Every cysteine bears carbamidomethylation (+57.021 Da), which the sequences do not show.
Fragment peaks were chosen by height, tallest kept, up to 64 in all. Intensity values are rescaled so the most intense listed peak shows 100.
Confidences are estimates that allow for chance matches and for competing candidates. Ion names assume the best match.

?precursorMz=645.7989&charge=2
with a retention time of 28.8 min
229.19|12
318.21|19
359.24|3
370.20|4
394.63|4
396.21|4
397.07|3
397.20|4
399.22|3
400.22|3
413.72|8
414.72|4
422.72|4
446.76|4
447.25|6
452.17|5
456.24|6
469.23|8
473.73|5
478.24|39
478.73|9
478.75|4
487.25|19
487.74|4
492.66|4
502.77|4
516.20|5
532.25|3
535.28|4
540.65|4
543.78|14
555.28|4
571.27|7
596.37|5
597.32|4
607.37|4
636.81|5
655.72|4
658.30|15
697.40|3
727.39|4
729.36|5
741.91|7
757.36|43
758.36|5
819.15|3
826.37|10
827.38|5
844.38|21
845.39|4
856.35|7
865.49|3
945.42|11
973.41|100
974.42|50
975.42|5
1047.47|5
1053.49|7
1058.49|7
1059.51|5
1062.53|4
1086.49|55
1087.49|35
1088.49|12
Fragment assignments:
| m/z | ion |
|---|---|
| 318.21 | y2 |
| 447.25 | y3 |
| 456.24 | b4 |
| 478.24 | b9-H2O 2+ |
| 487.25 | b9 2+ |
| 543.78 | b10 2+ |
| 571.27 | b5 |
| 636.81 | prec-H2O 2+ |
| 658.30 | b6 |
| 729.36 | a7 |
| 757.36 | b7 |
| 758.36 | b7 M+1 |
| 826.37 | b8-H2O |
| 844.38 | b8 |
| 845.39 | b8 M+1 |
| 945.42 | a9 |
| 973.41 | b9 |
| 974.42 | b9 M+1 |
| 1047.47 | y9 |
| 1058.49 | a10 |
| 1086.49 | b10 |
| 1087.49 | b10 M+1 |
Peptide: SRPDDSVSELW
P(correct): 99%
Elemental formula: C55H83N15O21
Theoretical neutral mass: 1289.5888 Da
Bond coverage: 8 of 10
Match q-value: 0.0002
Source protein: Retinol-binding protein 3 (RBP3, P10745)
Measured neutral mass: 1289.583 Da

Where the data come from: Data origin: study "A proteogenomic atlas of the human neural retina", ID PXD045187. The sample was sourced from Homo sapiens. Sample details: material: neural retina; clinical group: healthy (no visual impairment). Peptides were generated by digestion with chymotrypsin. The instrument used was timsTOF Pro 2. Expect fragment mass errors of up to 0.5 m/z.